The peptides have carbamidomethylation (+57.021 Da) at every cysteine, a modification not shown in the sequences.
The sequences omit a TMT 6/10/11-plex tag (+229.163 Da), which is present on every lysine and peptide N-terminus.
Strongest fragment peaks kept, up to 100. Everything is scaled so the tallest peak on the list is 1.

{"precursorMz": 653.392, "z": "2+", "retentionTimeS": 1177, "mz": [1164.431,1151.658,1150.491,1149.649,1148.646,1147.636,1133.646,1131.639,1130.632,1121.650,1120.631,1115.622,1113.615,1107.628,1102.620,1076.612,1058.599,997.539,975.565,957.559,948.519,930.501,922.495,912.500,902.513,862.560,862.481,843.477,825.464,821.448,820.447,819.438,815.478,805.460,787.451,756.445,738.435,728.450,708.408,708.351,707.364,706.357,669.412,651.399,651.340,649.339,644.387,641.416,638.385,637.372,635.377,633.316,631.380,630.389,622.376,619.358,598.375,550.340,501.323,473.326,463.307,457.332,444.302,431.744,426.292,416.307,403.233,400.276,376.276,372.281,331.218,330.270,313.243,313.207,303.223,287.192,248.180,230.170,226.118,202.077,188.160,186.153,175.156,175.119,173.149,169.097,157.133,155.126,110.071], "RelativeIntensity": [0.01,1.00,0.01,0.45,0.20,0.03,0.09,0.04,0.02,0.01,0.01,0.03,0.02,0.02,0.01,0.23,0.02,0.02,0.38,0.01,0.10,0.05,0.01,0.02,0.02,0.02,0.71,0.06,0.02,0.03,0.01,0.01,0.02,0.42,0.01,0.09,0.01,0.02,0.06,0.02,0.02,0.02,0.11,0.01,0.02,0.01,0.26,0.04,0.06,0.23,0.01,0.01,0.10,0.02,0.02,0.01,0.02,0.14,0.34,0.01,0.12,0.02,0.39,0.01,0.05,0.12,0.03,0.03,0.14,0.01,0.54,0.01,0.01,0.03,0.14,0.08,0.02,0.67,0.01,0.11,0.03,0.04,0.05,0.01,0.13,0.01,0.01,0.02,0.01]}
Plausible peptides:
- TLGPASSSK [secure, 99%]
Chemical formula: C51[13C]8H102N12[15N]2O18; Calculated mass: 1304.7706 Da; Backbone bonds with an ion: 8 of 8; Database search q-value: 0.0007; Observed mass: 1304.769 Da; Peptide ends: one end was not made by the enzyme; Stretches of unproven order: none
Annotated peaks: 862.481 y7, 230.170 whole tag, 331.218 b1, 805.460 y6, 444.302 b2, 975.565 y8, 501.323 b3, 644.387 precursor-H2O++, 637.372 y4, 550.340 y3, 376.276 y1, 303.223 a1, 463.307 y2, 416.307 a2, 669.412 b5, 756.445 b6, 708.408 y5, 843.477 b7, 426.292 b2-H2O, 930.501 b8, 641.416 a5, 403.233 y6++, 902.513 a8, 598.375 b4, 728.450 a6, 815.478 a7, 825.464 b7-H2O, 912.500 b8-H2O, 473.326 a3, 787.451 y6-H2O, 431.744 y7++, 651.399 b5-H2O, 738.435 b6-H2O, 957.559 y8-H2O, 226.118 int GPA, 619.358 y4-H2O, 169.097 int PA

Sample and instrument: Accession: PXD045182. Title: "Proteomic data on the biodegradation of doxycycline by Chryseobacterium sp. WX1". Species: Chryseobacterium sp. P567. Conditions of this sample: strain: WX1; material: cells; time: 24 h; medium: doxycycline degradation medium. Peptides were generated by digestion with trypsin. Instrument: Orbitrap Exploris 480, HCD.